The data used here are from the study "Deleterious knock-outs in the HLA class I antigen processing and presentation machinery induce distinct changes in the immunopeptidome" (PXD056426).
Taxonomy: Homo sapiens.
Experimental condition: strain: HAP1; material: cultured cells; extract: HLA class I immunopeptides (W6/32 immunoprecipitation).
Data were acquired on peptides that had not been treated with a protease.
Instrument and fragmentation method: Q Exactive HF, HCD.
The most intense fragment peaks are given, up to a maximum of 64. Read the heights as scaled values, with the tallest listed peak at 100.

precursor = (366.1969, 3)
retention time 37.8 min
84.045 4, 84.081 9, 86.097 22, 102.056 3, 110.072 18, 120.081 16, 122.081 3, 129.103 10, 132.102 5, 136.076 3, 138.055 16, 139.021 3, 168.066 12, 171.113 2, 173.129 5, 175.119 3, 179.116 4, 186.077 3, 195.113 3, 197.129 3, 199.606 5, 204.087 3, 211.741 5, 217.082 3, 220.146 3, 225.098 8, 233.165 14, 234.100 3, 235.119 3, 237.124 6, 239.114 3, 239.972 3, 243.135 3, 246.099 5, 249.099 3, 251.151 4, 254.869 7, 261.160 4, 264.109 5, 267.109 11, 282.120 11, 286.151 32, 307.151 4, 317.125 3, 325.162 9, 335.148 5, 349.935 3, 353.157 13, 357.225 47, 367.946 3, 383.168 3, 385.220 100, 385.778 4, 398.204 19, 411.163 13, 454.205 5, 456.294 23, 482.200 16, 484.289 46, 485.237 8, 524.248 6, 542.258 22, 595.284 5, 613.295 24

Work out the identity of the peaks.
y1	132.102
y3	398.204
y3 2+	199.606
y4	485.237
y5	542.258
y6	613.295
y6 2+	307.151
b2	286.151
b3	385.220
b4	484.289
y2-H2O	243.135
y5-H2O	524.248
y6-H2O	595.284
a3	357.225
a4	456.294
int. VA	171.113
int. SH	225.098
int. HE-CO	239.114
int. HE-H2O	249.099
int. GSH-H2O	264.109
int. HE	267.109
int. GSH	282.120
int. AGSH	353.157
int. GSHE	411.163
imm. E-H2O	84.045
imm. L/I	86.097
imm. E	102.056
imm. H	110.072

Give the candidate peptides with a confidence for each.
1. REVVAGSHEL (secure, 99%)

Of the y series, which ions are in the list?
y1, y3, y4, y5 and y6.

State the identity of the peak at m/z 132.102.
The annotation at m/z 132.102 is y1, which stands for the last residue (L), charge 1+.

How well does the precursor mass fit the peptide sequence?
The m/z calculates to 366.1964, so the error is +1.5 ppm.

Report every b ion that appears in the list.
b2, b3 and b4.